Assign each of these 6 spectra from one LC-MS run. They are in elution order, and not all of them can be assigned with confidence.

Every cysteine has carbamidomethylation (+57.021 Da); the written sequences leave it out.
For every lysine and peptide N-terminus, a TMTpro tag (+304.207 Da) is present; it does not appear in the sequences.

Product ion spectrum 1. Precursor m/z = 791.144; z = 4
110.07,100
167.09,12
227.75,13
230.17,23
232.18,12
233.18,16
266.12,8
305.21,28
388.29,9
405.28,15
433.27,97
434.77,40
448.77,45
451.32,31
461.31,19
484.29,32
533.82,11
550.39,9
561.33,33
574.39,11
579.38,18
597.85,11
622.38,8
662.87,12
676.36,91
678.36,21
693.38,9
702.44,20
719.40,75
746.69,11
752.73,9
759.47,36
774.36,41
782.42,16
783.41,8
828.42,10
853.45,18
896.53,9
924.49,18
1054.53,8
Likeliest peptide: unassigned

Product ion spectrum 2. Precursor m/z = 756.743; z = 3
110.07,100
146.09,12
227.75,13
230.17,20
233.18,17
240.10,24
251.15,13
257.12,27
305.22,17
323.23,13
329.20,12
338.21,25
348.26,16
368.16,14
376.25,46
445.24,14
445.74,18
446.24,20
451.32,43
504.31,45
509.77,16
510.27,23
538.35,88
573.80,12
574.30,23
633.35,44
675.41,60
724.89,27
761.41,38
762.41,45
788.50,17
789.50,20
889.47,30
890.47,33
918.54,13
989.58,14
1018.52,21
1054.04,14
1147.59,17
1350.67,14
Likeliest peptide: no reliable match
Several fragments fit a peptide of similar m/z: AQEQQQQMAELHSK, 3+, precursor 755.40. Ions: 451.32 [y1] | 504.31 [b2] | 538.35 [y2] | 633.35 [b3] | 675.41 [y3] | 761.41 [b4] | 788.50 [y4] | 889.47 [b5]

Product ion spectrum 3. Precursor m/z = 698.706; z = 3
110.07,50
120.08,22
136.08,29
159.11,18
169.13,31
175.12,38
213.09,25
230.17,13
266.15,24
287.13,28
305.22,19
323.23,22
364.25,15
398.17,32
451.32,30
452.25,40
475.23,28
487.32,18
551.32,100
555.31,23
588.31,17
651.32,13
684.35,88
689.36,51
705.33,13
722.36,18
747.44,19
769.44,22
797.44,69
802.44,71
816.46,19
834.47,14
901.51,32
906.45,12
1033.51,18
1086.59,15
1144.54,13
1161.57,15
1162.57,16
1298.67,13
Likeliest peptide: not identified

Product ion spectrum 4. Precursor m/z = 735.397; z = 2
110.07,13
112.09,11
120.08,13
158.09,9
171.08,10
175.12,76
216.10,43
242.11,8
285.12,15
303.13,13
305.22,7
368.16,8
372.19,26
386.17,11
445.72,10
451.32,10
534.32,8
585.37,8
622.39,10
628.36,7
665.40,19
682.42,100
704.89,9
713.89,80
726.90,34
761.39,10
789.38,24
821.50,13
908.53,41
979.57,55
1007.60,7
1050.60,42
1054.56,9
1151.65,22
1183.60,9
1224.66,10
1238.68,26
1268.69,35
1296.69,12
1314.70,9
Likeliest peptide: unknown

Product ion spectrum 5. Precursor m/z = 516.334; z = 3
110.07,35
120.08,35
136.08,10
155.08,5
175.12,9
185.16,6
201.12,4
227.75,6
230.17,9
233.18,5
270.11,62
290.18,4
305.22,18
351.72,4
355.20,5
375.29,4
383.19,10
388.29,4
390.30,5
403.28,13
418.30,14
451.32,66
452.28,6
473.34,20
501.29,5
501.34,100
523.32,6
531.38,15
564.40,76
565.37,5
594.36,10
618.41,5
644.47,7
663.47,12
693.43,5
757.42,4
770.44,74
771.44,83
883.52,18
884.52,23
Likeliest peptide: no reliable match

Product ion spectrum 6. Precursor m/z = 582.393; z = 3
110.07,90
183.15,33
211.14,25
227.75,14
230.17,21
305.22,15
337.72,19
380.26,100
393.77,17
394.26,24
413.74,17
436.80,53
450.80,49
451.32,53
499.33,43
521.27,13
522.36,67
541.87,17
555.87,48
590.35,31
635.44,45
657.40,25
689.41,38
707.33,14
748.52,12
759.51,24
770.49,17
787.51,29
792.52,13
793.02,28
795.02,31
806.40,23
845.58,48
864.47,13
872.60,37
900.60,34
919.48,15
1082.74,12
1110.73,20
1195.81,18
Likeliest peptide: LKM(+15.99)IIAK (confidence 45%)
Fragment assignments: 305.22 [cleaved tag] | 451.32 [y1] | 499.33 [b3++] | 522.36 [y2] | 555.87 [b4++] | 635.44 [y3] | 748.52 [y4] | 1082.74 [a4] | 1110.73 [b4]

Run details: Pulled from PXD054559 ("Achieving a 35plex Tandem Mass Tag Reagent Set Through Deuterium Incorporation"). Sample organism: Homo sapiens. Experimental condition: material: cells. Enzymatic digestion was performed using trypsin. Note that fragmentation was by HCD.